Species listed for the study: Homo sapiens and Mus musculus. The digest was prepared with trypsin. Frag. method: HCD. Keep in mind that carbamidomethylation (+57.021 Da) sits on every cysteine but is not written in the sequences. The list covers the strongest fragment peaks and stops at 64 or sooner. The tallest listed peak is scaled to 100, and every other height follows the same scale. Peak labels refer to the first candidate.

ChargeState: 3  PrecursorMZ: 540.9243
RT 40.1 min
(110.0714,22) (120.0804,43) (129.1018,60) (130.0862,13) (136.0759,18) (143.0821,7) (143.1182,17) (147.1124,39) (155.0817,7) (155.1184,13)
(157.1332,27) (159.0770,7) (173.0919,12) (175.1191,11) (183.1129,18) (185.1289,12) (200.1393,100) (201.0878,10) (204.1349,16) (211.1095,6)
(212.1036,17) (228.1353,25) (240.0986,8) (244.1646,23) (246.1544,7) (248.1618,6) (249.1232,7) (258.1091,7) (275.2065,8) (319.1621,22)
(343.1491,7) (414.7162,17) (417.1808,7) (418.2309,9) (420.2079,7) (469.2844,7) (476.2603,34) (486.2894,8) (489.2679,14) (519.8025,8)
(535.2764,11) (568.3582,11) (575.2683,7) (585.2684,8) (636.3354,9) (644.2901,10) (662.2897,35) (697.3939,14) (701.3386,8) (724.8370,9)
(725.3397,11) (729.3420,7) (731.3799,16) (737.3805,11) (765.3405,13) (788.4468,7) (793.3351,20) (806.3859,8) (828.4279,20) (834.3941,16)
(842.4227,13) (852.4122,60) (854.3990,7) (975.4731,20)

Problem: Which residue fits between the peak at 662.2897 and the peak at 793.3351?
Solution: The gap comes to 131.0454. The residue that fits is methionine (M), residue mass 131.0405.

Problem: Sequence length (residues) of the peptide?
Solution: It has 14 residues.

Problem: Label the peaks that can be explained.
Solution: 147.1124 = y(1) +K; 244.1646 = y(2) +P; 486.2894 = y(4) +LE; 731.3799 = y(6) +NM; 828.4279 = y(7) +P; 414.7162 = y(7)++; 575.2683 = b(5); 662.2897 = b(6) +S; 793.3351 = b(7) +M; 129.1018 = y(1)-H2O; 130.0862 = y(1)-NH3; 644.2901 = b(6)-H2O; 765.3405 = a(7)

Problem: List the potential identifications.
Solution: M[+15.9949]DRGVSMPNMLEPK, probability 0.98

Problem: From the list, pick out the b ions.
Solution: b5, b6 and b7.

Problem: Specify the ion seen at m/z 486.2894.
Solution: The peak at m/z 486.2894 belongs to y(4), i.e. the last 4 residues (LEPK), charge 1+.